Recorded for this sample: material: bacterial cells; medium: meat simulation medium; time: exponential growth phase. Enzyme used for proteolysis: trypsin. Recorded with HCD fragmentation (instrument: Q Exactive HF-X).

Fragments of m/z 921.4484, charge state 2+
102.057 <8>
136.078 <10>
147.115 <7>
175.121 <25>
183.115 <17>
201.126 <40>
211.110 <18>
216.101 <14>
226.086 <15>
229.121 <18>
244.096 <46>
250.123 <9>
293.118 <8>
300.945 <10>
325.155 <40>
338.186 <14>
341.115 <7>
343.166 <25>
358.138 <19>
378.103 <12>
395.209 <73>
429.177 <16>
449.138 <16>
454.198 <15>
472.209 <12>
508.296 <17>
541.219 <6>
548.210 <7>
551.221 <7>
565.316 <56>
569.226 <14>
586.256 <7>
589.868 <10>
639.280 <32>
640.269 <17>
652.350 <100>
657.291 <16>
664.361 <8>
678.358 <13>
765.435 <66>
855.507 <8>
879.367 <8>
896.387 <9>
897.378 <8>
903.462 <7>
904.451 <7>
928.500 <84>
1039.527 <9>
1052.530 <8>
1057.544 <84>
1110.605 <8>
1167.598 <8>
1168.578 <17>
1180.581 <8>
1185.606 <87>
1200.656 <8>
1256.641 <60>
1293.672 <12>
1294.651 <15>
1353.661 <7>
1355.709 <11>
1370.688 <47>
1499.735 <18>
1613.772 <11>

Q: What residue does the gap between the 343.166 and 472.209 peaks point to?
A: The residue mass of glutamate (E) is 129.043, which matches the gap of 129.043.

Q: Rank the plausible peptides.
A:
1. EVNENAQEYLSGLGYR (99%)

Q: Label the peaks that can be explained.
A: 102.06: a1, 136.08: imm(Y), 175.12: y1, 201.13: a2, 211.11: b2-H2O, 216.10: int. NE-CO, 226.09: int. NE-H2O, 229.12: b2, 244.10: int. NE, 293.12: int. EY, 325.16: b3-H2O, 338.19: y2, 343.17: b3, 358.14: int. NEN, 395.21: y3, 429.18: int. NENA, 454.20: b4-H2O, 472.21: b4, 508.30: y4, 565.32: y5, 569.23: b5-NH3, 586.26: b5, 639.28: b6-H2O, 640.27: b6-NH3, 652.35: y6, 657.29: b6, 765.44: y7, 896.39: b8-H2O, 897.38: b8-NH3, 928.50: y8, 1039.53: y9-H2O, 1057.54: y9, 1167.60: y10-H2O, 1168.58: y10-NH3, 1185.61: y10, 1256.64: y11, 1353.66: y12-NH3, 1370.69: y12, 1499.74: y13, 1613.77: y14

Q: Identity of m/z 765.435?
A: The ion at m/z 765.435 is y7, corresponding to the last 7 residues (LSGLGYR), charge 1+.

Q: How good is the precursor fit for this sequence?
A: m/z (calc) = 921.4369; error = +12.5 ppm.

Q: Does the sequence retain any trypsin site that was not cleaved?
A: No missed sites.

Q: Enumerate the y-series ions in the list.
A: y1, y2, y3, y4, y5, y6, y7, y8, y9, y10, y11, y12, y13 and y14.